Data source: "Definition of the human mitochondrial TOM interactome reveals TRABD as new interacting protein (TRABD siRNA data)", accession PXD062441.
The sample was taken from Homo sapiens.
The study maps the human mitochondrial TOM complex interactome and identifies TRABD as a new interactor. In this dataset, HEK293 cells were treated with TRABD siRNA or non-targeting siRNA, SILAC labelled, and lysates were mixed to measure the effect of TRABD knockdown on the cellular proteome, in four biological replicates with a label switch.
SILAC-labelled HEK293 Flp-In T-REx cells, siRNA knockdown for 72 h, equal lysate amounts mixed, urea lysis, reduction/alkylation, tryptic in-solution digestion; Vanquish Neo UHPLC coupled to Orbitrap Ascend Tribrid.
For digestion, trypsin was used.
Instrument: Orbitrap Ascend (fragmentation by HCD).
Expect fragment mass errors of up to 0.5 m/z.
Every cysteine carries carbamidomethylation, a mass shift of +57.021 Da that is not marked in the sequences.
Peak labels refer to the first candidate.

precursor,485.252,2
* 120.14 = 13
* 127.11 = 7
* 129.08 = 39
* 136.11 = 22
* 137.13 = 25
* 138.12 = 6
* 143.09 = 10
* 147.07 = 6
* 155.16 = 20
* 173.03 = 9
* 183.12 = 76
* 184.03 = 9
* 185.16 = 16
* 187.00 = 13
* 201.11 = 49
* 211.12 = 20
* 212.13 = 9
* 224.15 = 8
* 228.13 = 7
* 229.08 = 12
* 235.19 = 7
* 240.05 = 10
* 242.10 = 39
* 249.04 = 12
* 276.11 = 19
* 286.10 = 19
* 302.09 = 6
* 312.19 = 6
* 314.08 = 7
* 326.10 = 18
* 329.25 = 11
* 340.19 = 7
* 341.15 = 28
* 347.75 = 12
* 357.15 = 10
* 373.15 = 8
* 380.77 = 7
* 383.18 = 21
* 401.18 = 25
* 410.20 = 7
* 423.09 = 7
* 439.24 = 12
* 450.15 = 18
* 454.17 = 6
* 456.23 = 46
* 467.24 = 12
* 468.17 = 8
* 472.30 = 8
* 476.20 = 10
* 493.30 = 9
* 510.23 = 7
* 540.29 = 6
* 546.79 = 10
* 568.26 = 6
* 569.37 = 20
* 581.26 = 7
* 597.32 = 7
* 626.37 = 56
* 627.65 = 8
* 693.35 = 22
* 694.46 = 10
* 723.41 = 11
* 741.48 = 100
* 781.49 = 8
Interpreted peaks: 137.13 -> y1-H2O; 155.16 -> y1; 201.11 -> a2; 211.12 -> b2-H2O; 224.15 -> y2-H2O; 229.08 -> b2; 242.10 -> y2; 326.10 -> b3-H2O; 341.15 -> y3; 373.15 -> a4; 383.18 -> b4-H2O; 401.18 -> b4; 439.24 -> y4-NH3; 456.23 -> y4; 476.20 -> p-H2O^2+; 569.37 -> y5; 626.37 -> y6; 723.41 -> y7-H2O; 741.48 -> y7
Leading candidate: EVDGLDVSK[Label:13C(6)15N(2)]
Estimated probability: 99%
Alternatives: nothing close
Calculated mass: 968.4906 Da
Bonds covered: 7 of 8
Observed mass: 968.489 Da